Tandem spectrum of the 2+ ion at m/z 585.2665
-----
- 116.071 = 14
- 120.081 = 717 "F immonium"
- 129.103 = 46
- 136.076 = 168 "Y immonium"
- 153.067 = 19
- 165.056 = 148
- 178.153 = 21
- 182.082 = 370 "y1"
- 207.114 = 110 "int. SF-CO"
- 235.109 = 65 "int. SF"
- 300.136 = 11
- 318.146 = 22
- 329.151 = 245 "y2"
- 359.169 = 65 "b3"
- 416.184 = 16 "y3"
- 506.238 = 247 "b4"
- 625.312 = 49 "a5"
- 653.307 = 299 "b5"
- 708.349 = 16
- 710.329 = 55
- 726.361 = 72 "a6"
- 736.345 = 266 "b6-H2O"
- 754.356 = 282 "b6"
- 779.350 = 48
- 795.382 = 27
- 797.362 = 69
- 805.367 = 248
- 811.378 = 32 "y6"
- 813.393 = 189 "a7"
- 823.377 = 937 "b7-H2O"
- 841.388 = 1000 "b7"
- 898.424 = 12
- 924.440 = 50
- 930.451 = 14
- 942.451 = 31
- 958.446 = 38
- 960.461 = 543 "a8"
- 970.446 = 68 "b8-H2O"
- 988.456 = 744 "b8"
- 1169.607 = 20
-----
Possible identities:
1. RSDFFTSFY [99%]
Formula: C56H72N12O16 | Error: -0.4 ppm | Backbone bonds with an ion: 6 of 8 | Measured neutral mass: 1168.518 Da

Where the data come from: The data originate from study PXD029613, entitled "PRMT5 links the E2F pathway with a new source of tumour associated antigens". Sample organism: Homo sapiens. Sample details: strain: HCT116; material: colon cancer cells. Measurement was carried out with no protease digestion. Mass spectrometer used: Orbitrap Fusion Lumos.